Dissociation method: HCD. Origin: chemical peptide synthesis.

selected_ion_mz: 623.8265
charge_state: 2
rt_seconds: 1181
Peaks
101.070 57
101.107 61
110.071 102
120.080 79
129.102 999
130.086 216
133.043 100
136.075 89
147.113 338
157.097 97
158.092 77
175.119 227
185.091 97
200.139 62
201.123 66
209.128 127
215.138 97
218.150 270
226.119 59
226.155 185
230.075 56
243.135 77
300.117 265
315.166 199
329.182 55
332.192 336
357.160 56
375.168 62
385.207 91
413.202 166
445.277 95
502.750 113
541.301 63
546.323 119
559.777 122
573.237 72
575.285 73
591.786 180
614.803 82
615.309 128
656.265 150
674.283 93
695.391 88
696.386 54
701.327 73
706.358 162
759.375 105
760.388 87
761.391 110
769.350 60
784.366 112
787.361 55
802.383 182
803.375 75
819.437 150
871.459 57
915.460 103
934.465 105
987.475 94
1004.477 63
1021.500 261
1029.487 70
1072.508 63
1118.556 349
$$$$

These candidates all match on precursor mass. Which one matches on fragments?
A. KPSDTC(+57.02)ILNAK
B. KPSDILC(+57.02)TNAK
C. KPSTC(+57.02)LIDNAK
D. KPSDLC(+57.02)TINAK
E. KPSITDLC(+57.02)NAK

D
How many b and y ions match? 13 for A, 13 for B, 10 for C, 16 for D and 10 for E.

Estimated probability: 99%
Annotation:
| m/z | ion |
|---|---|
| 101.107 | a1 |
| 129.102 | y1-H2O |
| 130.086 | y1-NH3 |
| 133.043 | C(cam) immonium |
| 147.113 | y1 |
| 157.097 | int. PS-CO |
| 185.091 | int. PS |
| 200.139 | y2-H2O |
| 201.123 | y2-NH3 |
| 209.128 | b2-NH3 |
| 215.138 | int. TI |
| 218.150 | y2 |
| 226.155 | b2 |
| 300.117 | int. PSD |
| 315.166 | y3-NH3 |
| 329.182 | int. TIN |
| 332.192 | y3 |
| 357.160 | int. LC(+57.02)T-H2O |
| 375.168 | int. LC(+57.02)T |
| 413.202 | int. PSDL |
| 445.277 | y4 |
| 541.301 | b5 |
| 546.323 | y5 |
| 559.777 | y10++ |
| 573.237 | int. PSDLC(+57.02) |
| 615.309 | precursor-NH3++ |
| 674.283 | int. PSDLC(+57.02)T |
| 701.327 | b6 |
| 706.358 | y6 |
| 784.366 | b7-H2O |
| 802.383 | b7 |
| 819.437 | y7 |
| 915.460 | b8 |
| 934.465 | y8 |
| 1004.477 | y9-NH3 |
| 1021.500 | y9 |
| 1118.556 | y10 |